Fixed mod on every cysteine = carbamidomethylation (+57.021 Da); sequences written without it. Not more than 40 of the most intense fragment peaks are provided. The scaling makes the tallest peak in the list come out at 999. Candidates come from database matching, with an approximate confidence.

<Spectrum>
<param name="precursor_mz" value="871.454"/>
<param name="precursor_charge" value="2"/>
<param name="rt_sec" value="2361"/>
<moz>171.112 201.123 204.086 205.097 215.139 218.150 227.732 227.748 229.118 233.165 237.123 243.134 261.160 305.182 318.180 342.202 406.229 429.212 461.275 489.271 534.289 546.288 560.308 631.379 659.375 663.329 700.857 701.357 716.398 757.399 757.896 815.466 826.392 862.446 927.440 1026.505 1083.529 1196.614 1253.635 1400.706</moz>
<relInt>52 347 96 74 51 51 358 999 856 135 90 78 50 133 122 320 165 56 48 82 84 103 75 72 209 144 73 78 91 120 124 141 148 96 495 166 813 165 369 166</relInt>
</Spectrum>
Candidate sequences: {"VELFGLGVTYEQTSAK": "firm"}
Molecular formula: C79H124N18O26
Calculated mass: 1740.8934 Da
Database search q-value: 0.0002
Observed mass: 1740.893 Da
Order not shown by the fragments: V1-E2, A15-K16
Peak identities:
171.11,GL internal
201.12,a(2)
205.10,FG internal
215.14,EL-CO internal
218.15,y(2)
229.12,b(2)
233.17,LF-CO internal
243.13,EL internal
261.16,LF internal
305.18,y(3)
318.18,LFG internal
342.20,b(3)
406.23,y(4)
461.28,a(4)
489.27,b(4)
534.29,y(5)
546.29,b(5)
631.38,a(6)
659.38,b(6)
663.33,y(6)
700.86,y(13)^2+
701.36,y(13)^2+ 13C
716.40,b(7)
757.40,y(14)^2+
757.90,y(14)^2+ 13C
815.47,b(8)
826.39,y(7)
862.45,p-H2O^2+
927.44,y(8)
1026.51,y(9)
1083.53,y(10)
1196.61,y(11)
1253.64,y(12)
1400.71,y(13)

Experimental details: The protein sample was treated with trypsin for digestion. Peptide fragmentation: HCD.